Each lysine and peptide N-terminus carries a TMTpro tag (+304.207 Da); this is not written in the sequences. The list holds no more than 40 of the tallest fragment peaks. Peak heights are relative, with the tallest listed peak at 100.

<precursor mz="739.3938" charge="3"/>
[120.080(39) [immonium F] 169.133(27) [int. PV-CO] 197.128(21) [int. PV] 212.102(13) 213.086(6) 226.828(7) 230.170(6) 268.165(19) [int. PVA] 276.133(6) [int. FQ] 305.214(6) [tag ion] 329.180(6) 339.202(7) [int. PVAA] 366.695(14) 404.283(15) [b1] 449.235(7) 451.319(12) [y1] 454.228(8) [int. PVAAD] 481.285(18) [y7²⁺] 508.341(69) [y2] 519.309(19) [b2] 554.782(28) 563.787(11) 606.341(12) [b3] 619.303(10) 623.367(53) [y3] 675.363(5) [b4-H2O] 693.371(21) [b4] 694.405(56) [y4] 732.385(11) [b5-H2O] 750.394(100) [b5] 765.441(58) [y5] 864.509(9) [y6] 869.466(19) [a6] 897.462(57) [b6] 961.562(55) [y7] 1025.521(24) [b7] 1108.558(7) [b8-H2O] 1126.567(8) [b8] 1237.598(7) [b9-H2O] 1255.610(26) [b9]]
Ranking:
#1 VDSSGFQTEPVAADGK (confident)
Calculated mass: 2215.1618 Da; Mass error: -1.0 ppm; Matched intensity: 88%; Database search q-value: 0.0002

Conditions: Digestion of the proteins employed trypsin. The data come from Orbitrap Fusion Lumos.